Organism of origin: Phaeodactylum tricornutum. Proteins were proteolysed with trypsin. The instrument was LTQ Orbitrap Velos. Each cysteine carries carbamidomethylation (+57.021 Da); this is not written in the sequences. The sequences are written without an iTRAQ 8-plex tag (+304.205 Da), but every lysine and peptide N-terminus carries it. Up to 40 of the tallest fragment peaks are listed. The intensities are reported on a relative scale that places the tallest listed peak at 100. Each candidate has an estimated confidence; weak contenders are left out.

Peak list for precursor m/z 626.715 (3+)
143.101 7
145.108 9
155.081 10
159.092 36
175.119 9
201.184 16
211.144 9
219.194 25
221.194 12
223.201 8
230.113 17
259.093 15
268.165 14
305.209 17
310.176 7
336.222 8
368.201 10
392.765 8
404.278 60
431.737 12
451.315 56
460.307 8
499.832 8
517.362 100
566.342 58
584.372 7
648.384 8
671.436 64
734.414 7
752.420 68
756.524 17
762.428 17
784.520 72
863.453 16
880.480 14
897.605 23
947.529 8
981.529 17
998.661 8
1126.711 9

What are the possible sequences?
- VLPGLLTQWDK | 99%

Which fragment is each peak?
155.081 = int PG, 159.092 = W immonium, 211.144 = int LP, 230.113 = int TQ, 268.165 = int LPG, 305.209 = whole tag, 368.201 = y3-NH3^2+, 404.278 = b1, 431.737 = y4-H2O^2+, 451.315 = y1, 517.362 = b2, 566.342 = y2, 671.436 = b4, 734.414 = y3-H2O, 752.420 = y3, 756.524 = a5, 784.520 = b5, 863.453 = y4-NH3, 880.480 = y4, 897.605 = b6, 981.529 = y5, 998.661 = b7, 1126.711 = b8

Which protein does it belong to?
Nitronate monooxygenase (PTTT1_LOCUS27534, A0A8J9S8U5), residues 275 to 285.